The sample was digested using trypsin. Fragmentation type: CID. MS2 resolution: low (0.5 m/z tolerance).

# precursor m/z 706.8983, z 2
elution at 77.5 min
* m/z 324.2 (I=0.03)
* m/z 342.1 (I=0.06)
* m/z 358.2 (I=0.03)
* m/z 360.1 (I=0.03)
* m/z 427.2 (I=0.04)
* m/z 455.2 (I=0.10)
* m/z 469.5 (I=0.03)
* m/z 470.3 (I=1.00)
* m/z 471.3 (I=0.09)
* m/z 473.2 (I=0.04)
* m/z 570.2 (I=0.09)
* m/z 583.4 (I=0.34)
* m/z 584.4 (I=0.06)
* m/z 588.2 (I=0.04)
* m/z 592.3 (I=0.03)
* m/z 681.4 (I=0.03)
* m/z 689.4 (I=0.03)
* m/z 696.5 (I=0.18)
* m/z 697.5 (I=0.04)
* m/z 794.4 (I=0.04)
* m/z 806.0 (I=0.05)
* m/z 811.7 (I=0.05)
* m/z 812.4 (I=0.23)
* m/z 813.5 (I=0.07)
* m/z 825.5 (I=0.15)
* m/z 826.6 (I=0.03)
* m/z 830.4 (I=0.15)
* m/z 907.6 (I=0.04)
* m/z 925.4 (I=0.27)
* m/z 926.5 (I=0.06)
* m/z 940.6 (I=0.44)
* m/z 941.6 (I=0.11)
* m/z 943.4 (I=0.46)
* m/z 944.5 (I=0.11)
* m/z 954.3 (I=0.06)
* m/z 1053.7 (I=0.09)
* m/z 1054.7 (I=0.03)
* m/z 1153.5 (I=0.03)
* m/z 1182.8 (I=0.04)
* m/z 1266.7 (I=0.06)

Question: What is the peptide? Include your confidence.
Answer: ETEIDELLPIIK, firm

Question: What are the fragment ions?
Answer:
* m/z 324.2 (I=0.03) unassigned
* m/z 342.1 (I=0.06) b3-H2O
* m/z 358.2 (I=0.03) unassigned
* m/z 360.1 (I=0.03) b3
* m/z 427.2 (I=0.04) unassigned
* m/z 455.2 (I=0.10) b4-H2O
* m/z 469.5 (I=0.03) unassigned
* m/z 470.3 (I=1.00) y4
* m/z 471.3 (I=0.09) y4 isotope
* m/z 473.2 (I=0.04) b4
* m/z 570.2 (I=0.09) b5-H2O
* m/z 583.4 (I=0.34) y5
* m/z 584.4 (I=0.06) y5 isotope
* m/z 588.2 (I=0.04) b5
* m/z 592.3 (I=0.03) unassigned
* m/z 681.4 (I=0.03) unassigned
* m/z 689.4 (I=0.03) a6
* m/z 696.5 (I=0.18) y6
* m/z 697.5 (I=0.04) y6 isotope
* m/z 794.4 (I=0.04) unassigned
* m/z 806.0 (I=0.05) unassigned
* m/z 811.7 (I=0.05) unassigned
* m/z 812.4 (I=0.23) b7-H2O
* m/z 813.5 (I=0.07) b7-H2O isotope
* m/z 825.5 (I=0.15) y7
* m/z 826.6 (I=0.03) y7 isotope
* m/z 830.4 (I=0.15) b7
* m/z 907.6 (I=0.04) unassigned
* m/z 925.4 (I=0.27) b8-H2O
* m/z 926.5 (I=0.06) b8-H2O isotope
* m/z 940.6 (I=0.44) y8
* m/z 941.6 (I=0.11) y8 isotope
* m/z 943.4 (I=0.46) b8
* m/z 944.5 (I=0.11) b8 isotope
* m/z 954.3 (I=0.06) unassigned
* m/z 1053.7 (I=0.09) y9
* m/z 1054.7 (I=0.03) y9 isotope
* m/z 1153.5 (I=0.03) b10
* m/z 1182.8 (I=0.04) y10
* m/z 1266.7 (I=0.06) b11